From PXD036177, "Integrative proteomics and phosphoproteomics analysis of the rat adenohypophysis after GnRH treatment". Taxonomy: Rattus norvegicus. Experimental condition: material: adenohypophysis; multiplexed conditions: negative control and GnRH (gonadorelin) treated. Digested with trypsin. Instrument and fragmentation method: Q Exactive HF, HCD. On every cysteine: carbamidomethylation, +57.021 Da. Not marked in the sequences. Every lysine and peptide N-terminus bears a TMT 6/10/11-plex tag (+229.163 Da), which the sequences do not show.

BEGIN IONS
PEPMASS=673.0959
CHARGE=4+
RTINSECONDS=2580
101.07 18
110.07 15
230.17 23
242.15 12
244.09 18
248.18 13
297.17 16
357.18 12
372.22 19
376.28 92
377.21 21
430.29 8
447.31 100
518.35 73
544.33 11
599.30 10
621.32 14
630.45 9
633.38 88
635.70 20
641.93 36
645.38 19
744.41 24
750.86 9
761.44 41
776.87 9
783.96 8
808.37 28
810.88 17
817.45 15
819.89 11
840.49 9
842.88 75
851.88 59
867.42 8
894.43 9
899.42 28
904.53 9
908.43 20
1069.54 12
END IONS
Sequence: M(+15.99)PFPVN(+0.98)HGASSEDSLLQDAAK (prob. 0.95)
PTMs: oxidation on M1 and deamidation on N6 | Molecular formula: C111[13C]8H187N27[15N]2O39S | Matched intensity: 79% | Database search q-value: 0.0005 | Protein: Ubiquitin carboxyl-terminal hydrolase isozyme L1 (Uchl1, Q00981) | Residues: 179-199 | Protein's organism: Rattus norvegicus | Neutral mass: 2688.354 Da | Order not fixed by the main ion series: P2-V5, N6-H7, G8-A9, S10-E12
Assigned peaks: {"101.07": "immonium Q", "110.07": "immonium H", "230.17": "whole tag", "242.15": "internal-LQ", "244.09": "internal-QD", "357.18": "internal-LQD", "372.22": "y5-H2O(2+)", "376.28": "y1", "377.21": "b1", "430.29": "y2-NH3", "447.31": "y2", "518.35": "y3", "599.30": "b9(2+)", "633.38": "y4", "744.41": "y5-NH3", "750.86": "b12(2+)", "761.44": "y5", "808.37": "b13(2+)", "817.45": "b5", "842.88": "b14-H2O(2+)", "851.88": "b14(2+)", "899.42": "b15-H2O(2+)", "908.43": "b15(2+)", "1069.54": "b7"}